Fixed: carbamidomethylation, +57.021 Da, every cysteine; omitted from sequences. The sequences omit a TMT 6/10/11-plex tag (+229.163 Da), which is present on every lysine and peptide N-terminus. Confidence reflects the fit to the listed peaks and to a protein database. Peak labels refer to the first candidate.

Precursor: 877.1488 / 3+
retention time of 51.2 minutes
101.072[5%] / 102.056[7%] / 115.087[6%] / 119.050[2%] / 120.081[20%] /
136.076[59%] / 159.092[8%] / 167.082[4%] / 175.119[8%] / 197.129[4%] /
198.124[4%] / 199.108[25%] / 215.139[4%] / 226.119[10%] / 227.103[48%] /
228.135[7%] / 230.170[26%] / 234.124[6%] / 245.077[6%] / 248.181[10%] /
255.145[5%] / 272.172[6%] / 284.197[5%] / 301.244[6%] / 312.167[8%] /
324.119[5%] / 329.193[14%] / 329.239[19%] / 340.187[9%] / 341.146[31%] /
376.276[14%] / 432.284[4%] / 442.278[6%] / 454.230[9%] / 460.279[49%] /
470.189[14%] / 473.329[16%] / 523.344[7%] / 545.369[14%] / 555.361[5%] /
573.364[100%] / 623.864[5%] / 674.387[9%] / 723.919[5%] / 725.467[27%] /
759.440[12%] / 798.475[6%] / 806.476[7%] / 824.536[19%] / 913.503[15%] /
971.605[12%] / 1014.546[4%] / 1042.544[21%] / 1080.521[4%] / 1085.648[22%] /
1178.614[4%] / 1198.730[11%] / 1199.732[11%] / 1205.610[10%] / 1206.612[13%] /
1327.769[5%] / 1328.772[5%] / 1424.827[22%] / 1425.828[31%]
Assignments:
y1 +R 175.119
y2 +P 272.172
y3 +G 329.193
y4 +I 442.278
y5 +L 555.361
y7 +GL 725.467
y8 +V 824.536
y9 +F 971.605
y10 +N 1085.648
y11 +I 1198.730
y12 +E 1327.769
y13 +P 1424.827
b1 +V 329.239
b2 +M 460.279
b3 +I 573.364
b5 +PQ 798.475
b6 +D 913.503
b7 +E 1042.544
b8 +Y 1205.610
y2-NH3 255.145
y3-NH3 312.167
a1 301.244
a2 432.284
a3 545.369
a7 1014.546
int. PQ-CO 198.124
int. PE-CO 199.108
int. PQ 226.119
int. PE 227.103
int. IN 228.135
int. DE 245.077
int. GLL 284.197
int. PEI 340.187
int. PQD 341.146
int. IPQD 454.230
int. PQDE 470.189
Imm-Q 101.072
Imm-E 102.056
Imm-F 120.081
Imm-Y 136.076
intact tag 230.170
y11 M+1 1199.732
b8 M+1 1206.612
y12 M+1 1328.772
y13 M+1 1425.828
Suggested sequence: VMIPQDEYPEINFVGLLIGPR - 0.99
Modifications: only the fixed ones
Formula: C119[13C]4H194N27[15N]O33S
Calculated mass: 2628.4188 Da
Precursor mass error: +2.2 ppm
Matched intensity: 85%
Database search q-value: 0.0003
Protein match: Splicing factor 1 (SF1, Q15637)
Protein positions: 140-160
Taxon: Homo sapiens
Measured neutral mass: 2628.425 Da
Residues the ladder does not order: P4-Q5, G15-L16

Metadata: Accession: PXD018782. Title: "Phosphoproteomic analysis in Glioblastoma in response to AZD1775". This sample is of Homo sapiens origin. enzyme=trypsin. Ions fragmented via HCD.